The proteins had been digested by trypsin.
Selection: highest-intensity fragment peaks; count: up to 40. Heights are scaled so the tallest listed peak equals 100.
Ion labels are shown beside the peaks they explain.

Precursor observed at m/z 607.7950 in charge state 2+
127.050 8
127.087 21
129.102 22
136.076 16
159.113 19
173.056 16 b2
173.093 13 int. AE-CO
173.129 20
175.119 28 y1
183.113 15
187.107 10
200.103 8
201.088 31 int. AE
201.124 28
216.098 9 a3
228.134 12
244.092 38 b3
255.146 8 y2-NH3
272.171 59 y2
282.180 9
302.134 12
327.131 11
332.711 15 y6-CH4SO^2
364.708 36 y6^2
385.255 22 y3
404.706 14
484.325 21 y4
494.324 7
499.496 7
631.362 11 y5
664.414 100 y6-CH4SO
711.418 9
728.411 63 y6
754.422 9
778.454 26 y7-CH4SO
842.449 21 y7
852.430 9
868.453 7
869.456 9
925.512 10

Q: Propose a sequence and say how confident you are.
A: GDAENPM[Oxidation]VIPR
Reliability: 99%
Competing matches: none close

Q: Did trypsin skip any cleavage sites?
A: It has none.

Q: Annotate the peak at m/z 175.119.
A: The peak at m/z 175.119 is assigned to y1, which represents the last residue (R), charge 1+.

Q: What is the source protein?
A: Valine--tRNA ligase, mitochondrial (PTSG_02983, F2U3X4, Salpingoeca rosetta), residues 454 to 464.